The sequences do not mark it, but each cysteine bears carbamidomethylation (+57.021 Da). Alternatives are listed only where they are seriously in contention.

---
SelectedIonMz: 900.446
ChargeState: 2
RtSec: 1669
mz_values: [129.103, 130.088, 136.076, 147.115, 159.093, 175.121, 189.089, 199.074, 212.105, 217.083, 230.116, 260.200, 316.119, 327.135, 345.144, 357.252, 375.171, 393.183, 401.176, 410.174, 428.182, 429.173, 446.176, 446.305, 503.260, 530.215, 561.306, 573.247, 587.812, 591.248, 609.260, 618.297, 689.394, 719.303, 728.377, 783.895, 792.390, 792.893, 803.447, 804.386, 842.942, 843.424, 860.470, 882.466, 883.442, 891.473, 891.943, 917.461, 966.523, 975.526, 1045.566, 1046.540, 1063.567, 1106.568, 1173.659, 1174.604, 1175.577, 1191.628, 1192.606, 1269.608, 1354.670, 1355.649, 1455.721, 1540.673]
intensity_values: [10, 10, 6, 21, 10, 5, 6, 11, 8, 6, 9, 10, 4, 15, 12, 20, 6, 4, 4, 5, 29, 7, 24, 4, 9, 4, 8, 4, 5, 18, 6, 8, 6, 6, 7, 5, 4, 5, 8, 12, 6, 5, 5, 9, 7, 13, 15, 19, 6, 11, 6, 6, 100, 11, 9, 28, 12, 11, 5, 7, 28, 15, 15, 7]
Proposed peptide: DTQTYQPYNKDWIK - 99%
PTMs: none
Elemental formula: C82H118N20O26
Backbone bonds with an ion: 12 of 13
Neutral mass: 1798.877 Da
Cleavage: one end was not made by the enzyme
Matched peaks: 147.12 y1, 260.20 y2, 561.31 y4, 689.39 y5, 803.45 y6, 966.52 y7, 1063.57 y8, 1191.63 y9, 1354.67 y10, 1455.72 y11, 728.38 y11++, 792.39 y12++, 842.94 y13++, 217.08 b2, 345.14 b3, 609.26 b5, 1540.67 b12, 129.10 y1-H2O, 130.09 y1-NH3, 1045.57 y8-H2O, 1046.54 y8-NH3, 1174.60 y9-NH3, 587.81 y9-NH3++, 783.90 y12-NH3++, 199.07 b2-H2O, 327.14 b3-H2O, 428.18 b4-H2O, 429.17 b4-NH3, 591.25 b5-H2O, 719.30 b6-H2O, 189.09 a2, 891.94 parent-NH3++, 212.11 int. TQ-H2O, 230.12 int. TQ, 375.17 int. PYN, 393.18 int. QTY, 618.30 int. PYNKD, 136.08 Imm-Y, 159.09 Imm-W, 792.89 y12++ iso1

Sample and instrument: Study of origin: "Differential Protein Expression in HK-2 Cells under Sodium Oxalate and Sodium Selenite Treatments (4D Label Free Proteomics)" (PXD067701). The sample was prepared from Homo sapiens. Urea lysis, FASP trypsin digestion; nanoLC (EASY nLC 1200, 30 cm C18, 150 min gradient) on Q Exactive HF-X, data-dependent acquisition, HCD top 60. Sample details: strain: HK-2; material: cells. Cleaved with trypsin. Note that fragmentation was by HCD.